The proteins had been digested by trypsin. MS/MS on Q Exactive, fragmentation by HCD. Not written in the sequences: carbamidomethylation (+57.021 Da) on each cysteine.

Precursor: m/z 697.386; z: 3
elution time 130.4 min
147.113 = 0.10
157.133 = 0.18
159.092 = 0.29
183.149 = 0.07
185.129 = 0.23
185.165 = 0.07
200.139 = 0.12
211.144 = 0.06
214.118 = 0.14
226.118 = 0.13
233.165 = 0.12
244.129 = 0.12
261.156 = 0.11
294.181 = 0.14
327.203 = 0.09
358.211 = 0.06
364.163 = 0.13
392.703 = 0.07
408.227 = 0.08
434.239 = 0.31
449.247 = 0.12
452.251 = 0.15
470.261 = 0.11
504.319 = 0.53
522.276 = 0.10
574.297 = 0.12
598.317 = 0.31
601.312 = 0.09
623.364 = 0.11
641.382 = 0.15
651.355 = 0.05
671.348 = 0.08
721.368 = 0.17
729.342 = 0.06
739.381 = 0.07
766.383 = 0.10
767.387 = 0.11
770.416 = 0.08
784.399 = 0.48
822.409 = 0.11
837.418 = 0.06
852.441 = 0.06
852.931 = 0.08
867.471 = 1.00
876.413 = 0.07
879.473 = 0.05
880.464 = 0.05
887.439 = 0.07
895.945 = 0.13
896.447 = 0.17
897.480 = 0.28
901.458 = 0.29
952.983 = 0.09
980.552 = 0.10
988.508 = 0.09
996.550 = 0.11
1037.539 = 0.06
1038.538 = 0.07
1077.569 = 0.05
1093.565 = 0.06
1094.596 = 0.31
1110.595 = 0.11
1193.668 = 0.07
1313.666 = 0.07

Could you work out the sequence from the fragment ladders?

The neutral mass of the precursor (m/z 697.386, 3+) is 2089.136 Da.

y ions in order from the C-terminus, measured from water plus a proton (19.018):
y1 147.113: +128.095 = K
y2 294.181: +147.068 = F
y4 504.319: +210.138 = a gap that fits L/I + P (order open)
y5 641.382: +137.063 = H
y6 770.416: +129.034 = E
y7 867.471: +97.055 = P
y8 980.552: +113.081 = L/I
y9 1094.596: +114.044 = N
y10 1193.668: +99.072 = V
Step from the final y ion to the whole peptide (MH+): 896.48 = a gap of unknown composition

b ions, from the N-terminus, starting at a proton (1.007):
b ion 470.261: +469.254 = a gap of unknown composition
b ion 598.317: +128.056 = Q
b ion 784.399: +186.082 = W
b ion 897.480: +113.081 = L/I
b ion 996.550: +99.070 = V
b ion 1110.595: +114.045 = N

The steps fix [gap 469.254]QWLVNLPEH[gap 210.138]FK, where a mass stands for residues that they leave open. Mass does not tell L from I, so L stands for either.

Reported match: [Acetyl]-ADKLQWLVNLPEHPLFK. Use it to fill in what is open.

469.254: [Acetyl]-ADKL, 469.254 by calculation
210.138: PL, 210.137 by calculation
Its calculated mass is 2089.136 Da, and the precursor gives 2089.136.

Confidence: very high
Labelled peaks:
147.113 → y1
294.181 → y2
504.319 → y4
641.382 → y5
770.416 → y6
867.471 → y7
434.239 → y7++
980.552 → y8
1094.596 → y9
1193.668 → y10
470.261 → b4
598.317 → b5
784.399 → b6
392.703 → b6++
897.480 → b7
449.247 → b7++
996.550 → b8
1110.595 → b9
1077.569 → y9-NH3
452.251 → b4-H2O
766.383 → b6-H2O
879.473 → b7-H2O
880.464 → b7-NH3
1093.565 → b9-NH3
183.149 → internal-LP-CO
211.144 → internal-LP
214.118 → internal-VN
244.129 → internal-DK
327.203 → internal-LVN
358.211 → internal-PLF
364.163 → internal-PEH
574.297 → internal-PEHPL
721.368 → internal-PEHPLF
159.092 → imm. W